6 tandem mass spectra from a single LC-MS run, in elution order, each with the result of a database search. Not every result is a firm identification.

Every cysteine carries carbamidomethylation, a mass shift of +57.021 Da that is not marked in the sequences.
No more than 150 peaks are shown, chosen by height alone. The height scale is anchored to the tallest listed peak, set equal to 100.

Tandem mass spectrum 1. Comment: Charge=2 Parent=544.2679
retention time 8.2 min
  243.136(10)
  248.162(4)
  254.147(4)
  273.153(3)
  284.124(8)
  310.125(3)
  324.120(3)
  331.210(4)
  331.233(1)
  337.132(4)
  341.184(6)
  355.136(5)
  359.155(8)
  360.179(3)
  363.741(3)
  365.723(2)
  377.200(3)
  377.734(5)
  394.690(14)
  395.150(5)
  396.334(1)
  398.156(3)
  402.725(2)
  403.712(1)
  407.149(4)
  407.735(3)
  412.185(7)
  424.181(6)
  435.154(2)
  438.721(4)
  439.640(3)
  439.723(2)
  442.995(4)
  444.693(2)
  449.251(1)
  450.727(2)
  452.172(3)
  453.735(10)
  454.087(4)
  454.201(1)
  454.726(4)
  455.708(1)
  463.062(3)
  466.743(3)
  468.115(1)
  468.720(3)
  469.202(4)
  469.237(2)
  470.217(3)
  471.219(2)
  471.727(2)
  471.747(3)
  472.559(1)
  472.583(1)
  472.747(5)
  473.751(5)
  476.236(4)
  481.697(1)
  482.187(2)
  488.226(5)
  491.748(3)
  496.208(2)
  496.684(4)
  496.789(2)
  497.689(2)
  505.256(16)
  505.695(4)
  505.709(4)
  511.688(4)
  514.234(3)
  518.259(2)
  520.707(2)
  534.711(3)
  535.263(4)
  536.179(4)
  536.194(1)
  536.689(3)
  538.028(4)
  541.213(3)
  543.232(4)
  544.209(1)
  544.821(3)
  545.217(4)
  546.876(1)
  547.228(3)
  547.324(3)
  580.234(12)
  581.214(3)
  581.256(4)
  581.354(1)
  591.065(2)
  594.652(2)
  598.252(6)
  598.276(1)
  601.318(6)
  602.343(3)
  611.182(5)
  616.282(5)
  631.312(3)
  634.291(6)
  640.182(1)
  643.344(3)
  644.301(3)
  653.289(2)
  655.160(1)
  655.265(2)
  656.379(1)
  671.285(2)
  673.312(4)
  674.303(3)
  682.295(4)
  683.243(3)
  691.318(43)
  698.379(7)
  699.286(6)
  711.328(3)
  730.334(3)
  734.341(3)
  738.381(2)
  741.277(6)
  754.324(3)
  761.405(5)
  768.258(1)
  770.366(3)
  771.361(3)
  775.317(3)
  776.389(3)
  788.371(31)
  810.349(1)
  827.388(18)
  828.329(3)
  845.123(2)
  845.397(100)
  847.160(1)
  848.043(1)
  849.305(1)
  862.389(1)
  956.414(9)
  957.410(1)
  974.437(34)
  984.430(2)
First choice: LEGPGEQETK, very high, 99%
Chemical formula: C45H74N12O19
Monoisotopic mass: 1086.5193 Da
Intensity explained: 49%
Identified fragments:
b2	243.136
y2	248.162
EGP internal	284.124
QET internal	359.155
y3-NH3	360.179
y3	377.200
y7++	394.690
y4-NH3	488.226
y4	505.256
prec-H2O++	535.263
y5-H2O	616.282
y5	634.291
y6-H2O	673.312
y6-NH3	674.303
y6	691.318
b7	711.328
y7-H2O	770.366
y7-NH3	771.361
y7	788.371
y8-H2O	827.388
y8	845.397
y9-H2O	956.414
y9-H2O M+1	957.410
y9	974.437

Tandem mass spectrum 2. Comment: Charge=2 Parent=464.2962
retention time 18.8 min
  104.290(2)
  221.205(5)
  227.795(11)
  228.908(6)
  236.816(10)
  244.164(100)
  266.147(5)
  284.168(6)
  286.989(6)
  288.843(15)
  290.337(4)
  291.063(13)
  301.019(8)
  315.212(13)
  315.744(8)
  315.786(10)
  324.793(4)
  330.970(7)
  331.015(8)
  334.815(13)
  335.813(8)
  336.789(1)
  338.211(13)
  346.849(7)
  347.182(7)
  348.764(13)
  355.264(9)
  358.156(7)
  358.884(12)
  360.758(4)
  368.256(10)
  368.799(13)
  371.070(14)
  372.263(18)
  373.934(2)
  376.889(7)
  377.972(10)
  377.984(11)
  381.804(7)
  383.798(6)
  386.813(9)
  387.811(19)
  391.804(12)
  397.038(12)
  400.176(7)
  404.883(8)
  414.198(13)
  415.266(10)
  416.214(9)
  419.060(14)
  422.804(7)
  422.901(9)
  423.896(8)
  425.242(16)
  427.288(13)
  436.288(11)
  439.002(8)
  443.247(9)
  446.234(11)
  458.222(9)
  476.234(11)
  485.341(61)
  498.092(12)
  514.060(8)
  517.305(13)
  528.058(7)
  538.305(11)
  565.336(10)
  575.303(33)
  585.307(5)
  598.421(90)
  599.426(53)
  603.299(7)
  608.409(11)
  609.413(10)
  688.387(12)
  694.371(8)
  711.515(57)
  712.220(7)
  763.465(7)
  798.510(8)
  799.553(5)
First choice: ESLILKPK, very high, 98%
Chemical formula: C43H78N10O12
Monoisotopic mass: 926.5801 Da
Intensity explained: 39%
Identified fragments:
y2	244.164
y3	372.263
b4-H2O	425.242
SLIL internal	427.288
b4	443.247
y4	485.341
y5	598.421
y5 M+1	599.426
y6	711.515
b7-H2O	763.465

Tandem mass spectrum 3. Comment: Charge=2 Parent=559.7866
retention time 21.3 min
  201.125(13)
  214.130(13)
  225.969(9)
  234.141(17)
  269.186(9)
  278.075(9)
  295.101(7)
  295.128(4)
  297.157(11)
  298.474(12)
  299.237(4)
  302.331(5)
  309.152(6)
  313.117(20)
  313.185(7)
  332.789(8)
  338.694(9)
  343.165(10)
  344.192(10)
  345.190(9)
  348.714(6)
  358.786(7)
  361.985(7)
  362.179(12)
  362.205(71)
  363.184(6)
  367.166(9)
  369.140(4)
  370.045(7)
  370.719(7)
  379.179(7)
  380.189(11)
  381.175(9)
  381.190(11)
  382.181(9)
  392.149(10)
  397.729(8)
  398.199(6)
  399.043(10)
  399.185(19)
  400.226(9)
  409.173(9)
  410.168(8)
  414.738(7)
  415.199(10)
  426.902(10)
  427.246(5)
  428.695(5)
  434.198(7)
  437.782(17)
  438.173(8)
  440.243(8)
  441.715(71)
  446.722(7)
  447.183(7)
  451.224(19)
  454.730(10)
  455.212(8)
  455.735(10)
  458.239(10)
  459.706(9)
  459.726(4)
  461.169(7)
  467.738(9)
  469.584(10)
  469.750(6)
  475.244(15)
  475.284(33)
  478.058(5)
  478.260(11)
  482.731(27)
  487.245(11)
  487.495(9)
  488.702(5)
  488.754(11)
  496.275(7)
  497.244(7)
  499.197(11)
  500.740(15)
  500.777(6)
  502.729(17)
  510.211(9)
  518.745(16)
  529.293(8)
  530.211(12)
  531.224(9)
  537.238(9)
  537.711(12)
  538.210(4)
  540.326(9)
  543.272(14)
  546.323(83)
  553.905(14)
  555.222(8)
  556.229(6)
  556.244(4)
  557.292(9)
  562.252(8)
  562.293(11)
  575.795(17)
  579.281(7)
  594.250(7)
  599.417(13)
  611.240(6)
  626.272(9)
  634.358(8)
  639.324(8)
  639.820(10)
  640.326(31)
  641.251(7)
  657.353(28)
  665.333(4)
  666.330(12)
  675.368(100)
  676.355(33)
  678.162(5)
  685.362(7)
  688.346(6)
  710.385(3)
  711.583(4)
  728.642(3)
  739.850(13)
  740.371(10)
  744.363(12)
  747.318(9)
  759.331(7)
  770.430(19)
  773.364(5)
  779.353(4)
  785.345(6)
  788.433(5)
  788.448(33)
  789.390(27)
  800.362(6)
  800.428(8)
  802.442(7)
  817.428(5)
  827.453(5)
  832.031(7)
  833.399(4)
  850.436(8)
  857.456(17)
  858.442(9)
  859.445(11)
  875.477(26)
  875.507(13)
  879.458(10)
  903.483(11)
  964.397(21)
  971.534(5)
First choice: ENSLEAIQSK, very high, 99%
Chemical formula: C46H79N13O19
Monoisotopic mass: 1117.5615 Da
Intensity explained: 27%
Identified fragments:
y2	234.141
b3-H2O	313.117
AIQ internal	313.185
y3-H2O	344.192
y3	362.205
y4	475.284
y5-NH3	529.293
y5	546.323
b6-H2O	626.272
y6-H2O	657.353
y6	675.368
y7-H2O	770.430
y7	788.448
y8-H2O	857.456
y8-NH3	858.442
y8	875.477

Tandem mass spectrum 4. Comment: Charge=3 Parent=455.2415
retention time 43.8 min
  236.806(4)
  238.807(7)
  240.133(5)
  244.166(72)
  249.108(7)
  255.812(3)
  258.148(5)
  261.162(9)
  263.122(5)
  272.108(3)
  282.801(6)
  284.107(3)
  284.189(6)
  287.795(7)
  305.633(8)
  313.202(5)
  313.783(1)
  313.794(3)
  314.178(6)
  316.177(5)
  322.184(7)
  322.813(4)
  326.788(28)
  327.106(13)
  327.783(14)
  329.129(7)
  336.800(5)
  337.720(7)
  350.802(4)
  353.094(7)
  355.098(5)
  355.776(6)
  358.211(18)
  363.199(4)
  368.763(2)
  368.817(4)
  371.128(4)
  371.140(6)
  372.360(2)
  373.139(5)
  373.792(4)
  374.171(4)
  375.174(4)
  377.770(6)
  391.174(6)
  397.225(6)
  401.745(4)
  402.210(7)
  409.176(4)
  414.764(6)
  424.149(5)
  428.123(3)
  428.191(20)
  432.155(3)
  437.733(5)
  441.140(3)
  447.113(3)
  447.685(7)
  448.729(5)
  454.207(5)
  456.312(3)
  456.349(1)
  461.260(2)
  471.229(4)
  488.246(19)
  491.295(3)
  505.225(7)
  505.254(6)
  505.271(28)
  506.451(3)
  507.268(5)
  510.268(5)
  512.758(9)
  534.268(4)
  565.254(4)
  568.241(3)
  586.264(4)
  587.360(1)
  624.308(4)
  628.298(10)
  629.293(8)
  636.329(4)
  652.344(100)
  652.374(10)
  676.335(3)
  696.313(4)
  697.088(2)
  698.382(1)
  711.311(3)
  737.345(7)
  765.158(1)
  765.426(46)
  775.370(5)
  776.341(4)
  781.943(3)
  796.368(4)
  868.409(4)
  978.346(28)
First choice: no reliable match

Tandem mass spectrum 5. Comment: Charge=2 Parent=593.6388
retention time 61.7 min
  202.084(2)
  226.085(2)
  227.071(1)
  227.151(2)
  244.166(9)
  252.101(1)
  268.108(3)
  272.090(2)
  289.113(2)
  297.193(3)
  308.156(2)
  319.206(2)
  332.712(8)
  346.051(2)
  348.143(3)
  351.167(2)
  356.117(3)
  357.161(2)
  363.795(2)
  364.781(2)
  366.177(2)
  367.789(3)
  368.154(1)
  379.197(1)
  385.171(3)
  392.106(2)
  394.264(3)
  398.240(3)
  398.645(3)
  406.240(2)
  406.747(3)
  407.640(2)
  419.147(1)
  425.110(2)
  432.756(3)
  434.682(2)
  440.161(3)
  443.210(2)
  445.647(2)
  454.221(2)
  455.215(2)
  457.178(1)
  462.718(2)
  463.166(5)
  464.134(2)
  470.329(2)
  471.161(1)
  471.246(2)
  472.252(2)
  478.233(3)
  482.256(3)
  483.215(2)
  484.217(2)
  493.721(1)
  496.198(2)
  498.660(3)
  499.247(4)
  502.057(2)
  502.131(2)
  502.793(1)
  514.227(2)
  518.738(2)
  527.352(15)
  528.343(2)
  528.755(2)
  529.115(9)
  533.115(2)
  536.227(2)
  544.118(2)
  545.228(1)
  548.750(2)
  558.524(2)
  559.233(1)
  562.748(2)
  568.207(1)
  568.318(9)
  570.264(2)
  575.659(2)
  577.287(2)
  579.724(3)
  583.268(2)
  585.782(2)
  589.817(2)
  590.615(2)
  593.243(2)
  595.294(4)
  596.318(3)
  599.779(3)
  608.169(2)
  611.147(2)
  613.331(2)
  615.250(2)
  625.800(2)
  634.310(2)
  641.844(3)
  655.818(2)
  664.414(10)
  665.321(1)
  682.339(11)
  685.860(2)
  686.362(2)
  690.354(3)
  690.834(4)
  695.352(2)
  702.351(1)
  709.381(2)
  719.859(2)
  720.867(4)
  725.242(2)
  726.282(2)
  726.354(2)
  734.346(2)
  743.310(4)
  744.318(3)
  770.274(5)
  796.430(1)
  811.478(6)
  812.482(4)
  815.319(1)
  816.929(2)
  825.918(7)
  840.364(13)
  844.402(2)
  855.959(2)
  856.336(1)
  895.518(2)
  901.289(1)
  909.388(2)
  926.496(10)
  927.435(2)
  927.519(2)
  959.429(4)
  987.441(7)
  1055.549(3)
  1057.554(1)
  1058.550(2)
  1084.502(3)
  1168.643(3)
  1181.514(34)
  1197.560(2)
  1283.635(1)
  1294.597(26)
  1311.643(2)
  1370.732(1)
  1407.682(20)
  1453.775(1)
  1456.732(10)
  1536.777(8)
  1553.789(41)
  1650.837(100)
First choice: not identified

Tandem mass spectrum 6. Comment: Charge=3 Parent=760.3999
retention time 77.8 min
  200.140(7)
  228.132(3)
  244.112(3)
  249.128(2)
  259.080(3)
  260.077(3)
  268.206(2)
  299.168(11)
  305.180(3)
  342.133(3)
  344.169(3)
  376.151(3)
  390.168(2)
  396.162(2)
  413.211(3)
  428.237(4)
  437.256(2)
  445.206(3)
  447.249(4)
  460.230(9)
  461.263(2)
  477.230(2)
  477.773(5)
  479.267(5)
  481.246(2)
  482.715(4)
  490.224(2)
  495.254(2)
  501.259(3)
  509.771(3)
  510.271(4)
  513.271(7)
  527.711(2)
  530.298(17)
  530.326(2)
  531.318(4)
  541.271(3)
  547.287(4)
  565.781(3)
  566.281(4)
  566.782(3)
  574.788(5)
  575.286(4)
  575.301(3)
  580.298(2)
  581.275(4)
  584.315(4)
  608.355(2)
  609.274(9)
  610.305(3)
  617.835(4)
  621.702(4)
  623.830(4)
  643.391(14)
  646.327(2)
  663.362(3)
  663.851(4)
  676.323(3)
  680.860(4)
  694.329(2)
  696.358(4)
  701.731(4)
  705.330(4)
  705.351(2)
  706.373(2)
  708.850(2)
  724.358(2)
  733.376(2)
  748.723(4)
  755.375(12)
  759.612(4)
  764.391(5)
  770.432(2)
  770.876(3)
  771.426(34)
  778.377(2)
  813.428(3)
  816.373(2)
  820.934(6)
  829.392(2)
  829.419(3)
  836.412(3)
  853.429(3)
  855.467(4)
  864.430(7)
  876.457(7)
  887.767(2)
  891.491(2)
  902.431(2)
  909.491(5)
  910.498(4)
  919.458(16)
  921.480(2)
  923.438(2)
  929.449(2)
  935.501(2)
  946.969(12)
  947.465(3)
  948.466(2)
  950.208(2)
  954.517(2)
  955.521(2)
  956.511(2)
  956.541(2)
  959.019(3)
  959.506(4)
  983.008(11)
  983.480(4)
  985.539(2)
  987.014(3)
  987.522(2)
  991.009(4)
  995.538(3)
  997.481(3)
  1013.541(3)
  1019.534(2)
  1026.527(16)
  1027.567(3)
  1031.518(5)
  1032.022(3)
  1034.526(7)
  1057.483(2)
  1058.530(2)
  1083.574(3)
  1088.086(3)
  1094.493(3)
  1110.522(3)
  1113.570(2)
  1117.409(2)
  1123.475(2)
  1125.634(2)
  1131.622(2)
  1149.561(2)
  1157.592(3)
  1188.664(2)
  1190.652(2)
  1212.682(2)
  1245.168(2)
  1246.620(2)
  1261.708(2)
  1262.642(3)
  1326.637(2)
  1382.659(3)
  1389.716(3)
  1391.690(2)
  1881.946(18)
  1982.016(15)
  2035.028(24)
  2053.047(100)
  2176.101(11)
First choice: NIAVNQLHNSGIVM[Oxidation]EIANGLR, high, 90%
Chemical formula: C96H163N31O31S
Monoisotopic mass: 2278.1852 Da
Intensity explained: 29%
Identified fragments:
a2	200.140
b2	228.132
b3	299.168
VM[Oxidation]E internal	376.151
M[Oxidation]EI internal	390.168
HNSG internal	396.162
AVNQ internal	413.211
y8-CH4SO++	428.237
y8++	460.230
b5-NH3	495.254
y9-NH3++	501.259
y9++	509.771
y9++ M+1	510.271
y5-NH3	513.271
y5	530.298
b11-H2O++	565.781
b11-NH3++	566.281
b11-NH3++ M+1	566.782
b11++	574.788
b11++ M+1	575.286
y6	643.391
b13++	680.860
y14-NH3++	755.375
y8-NH3	902.431
y8	919.458
y18++	991.009
y19++	1026.527
y10	1131.622
y13	1389.716
y17	1881.946
y19-NH3	2035.028

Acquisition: The sample under study is from Bos taurus. Pools of 4 embryos lysed and digested with trypsin/LysC using the PreOmics iST kit; one embryo equivalent loaded on an Aurora C18 column, 120 min nanoElute gradient, timsTOF Pro PASEF DDA, spectral-count label-free quantification. Digestion was done with trypsin. Acquisition was done on timsTOF.